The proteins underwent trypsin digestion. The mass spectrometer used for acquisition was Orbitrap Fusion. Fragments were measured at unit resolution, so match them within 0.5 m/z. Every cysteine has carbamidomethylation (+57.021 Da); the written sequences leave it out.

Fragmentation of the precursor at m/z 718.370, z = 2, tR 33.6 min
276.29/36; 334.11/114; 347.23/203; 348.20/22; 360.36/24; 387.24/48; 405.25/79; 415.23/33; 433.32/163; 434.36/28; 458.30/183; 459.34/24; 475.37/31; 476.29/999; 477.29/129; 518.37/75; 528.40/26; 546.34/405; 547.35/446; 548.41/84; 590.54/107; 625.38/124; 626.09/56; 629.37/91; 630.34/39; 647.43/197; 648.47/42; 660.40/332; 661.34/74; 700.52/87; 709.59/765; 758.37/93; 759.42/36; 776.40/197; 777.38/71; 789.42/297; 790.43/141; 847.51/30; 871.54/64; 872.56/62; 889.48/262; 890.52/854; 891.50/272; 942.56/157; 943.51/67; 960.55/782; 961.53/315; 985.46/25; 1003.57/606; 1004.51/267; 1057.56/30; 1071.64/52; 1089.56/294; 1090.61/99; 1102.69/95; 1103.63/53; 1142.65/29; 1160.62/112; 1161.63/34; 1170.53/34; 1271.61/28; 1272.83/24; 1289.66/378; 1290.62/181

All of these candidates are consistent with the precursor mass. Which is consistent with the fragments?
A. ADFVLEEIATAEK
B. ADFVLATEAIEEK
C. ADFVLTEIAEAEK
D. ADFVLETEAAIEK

C, peptide ADFVLTEIAEAEK. How many b and y ions does each candidate match? 12 for A, 13 for B, 20 for C and 12 for D.

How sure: 99%
Fragment annotation:
276.29	y2
334.11	b3
347.23	y3
405.25	a4
415.23	b4-H2O
433.32	b4
434.36	b4 isotope
458.30	y4-H2O
476.29	y4
477.29	y4 isotope
518.37	a5
528.40	b5-H2O
546.34	b5
547.35	y5
548.41	y5 isotope
625.38	y11++
629.37	b6-H2O
630.34	b6-H2O isotope
647.43	b6
648.47	b6 isotope
660.40	y6
661.34	y6 isotope
709.59	precursor-H2O++
758.37	b7-H2O
776.40	b7
777.38	b7 isotope
789.42	y7
790.43	y7 isotope
871.54	b8-H2O
889.48	b8
890.52	y8
891.50	y8 isotope
942.56	b9-H2O
943.51	b9-H2O isotope
960.55	b9
961.53	b9 isotope
1003.57	y9
1004.51	y9 isotope
1071.64	b10-H2O
1089.56	b10
1090.61	b10 isotope
1102.69	y10
1103.63	y10 isotope
1142.65	b11-H2O
1160.62	b11
1161.63	b11 isotope
1271.61	b12-H2O
1289.66	b12
1290.62	b12 isotope